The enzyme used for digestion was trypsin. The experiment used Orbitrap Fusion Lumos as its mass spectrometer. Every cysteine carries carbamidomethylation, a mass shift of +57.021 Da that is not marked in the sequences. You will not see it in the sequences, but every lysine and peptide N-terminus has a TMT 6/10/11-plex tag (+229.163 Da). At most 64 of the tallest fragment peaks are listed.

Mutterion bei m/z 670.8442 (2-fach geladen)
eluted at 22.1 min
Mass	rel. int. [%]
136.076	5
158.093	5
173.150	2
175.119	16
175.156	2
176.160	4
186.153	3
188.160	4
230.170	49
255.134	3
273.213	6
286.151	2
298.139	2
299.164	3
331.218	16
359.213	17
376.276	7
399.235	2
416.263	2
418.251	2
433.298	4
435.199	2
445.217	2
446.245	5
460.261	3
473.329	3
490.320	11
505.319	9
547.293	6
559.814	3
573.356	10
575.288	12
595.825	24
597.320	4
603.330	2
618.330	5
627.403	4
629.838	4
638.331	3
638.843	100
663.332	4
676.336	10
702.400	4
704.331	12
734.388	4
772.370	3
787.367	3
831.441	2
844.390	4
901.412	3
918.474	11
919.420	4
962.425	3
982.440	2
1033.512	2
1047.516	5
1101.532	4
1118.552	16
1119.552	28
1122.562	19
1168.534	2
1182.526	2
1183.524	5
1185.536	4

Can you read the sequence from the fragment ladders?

The precursor m/z of 670.8442 at charge 2+ translates to a neutral mass of 1339.674 Da.

y ions in order from the C-terminus, measured from water plus a proton (19.018):
y1 376.276: +357.258 = K(+229.16)
y2 433.298: +57.022 = G
y3 490.320: +57.022 = G
From the final y ion to the whole peptide (MH+): 850.36 = a gap that this step does not resolve

b ladder from the N-terminus, baseline proton = 1.007:
b1 359.213: +358.206 = E with the terminal +229.16
b2 446.245: +87.032 = S
b3 575.288: +129.043 = E
b4 704.331: +129.043 = E

b 704.331 plus y 490.320 differs from the neutral mass plus two protons by 147.04 = M(+15.99)

So the match is ESEEM[Oxidation]GGK, and its mass works out to 1339.670 Da.

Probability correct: 0.99
Fragment matches:
p-CH4SO^2+	638.843
tag ion	230.170
b(1)	359.213
a(1)	331.218
b(3)	575.288
b(4)	704.331
y(3)	490.320
y(7)-CH4SO	918.474
a(4)	676.336
y(4)-CH4SO	573.356
y(1)	376.276
a(3)	547.293
b(2)	446.245
b(6)-CH4SO	844.390
y(5)-CH4SO	702.400
y(2)	433.298
b(5)-CH4SO	787.367
b(7)-CH4SO	901.412
y(6)-CH4SO	831.441
a(2)	418.251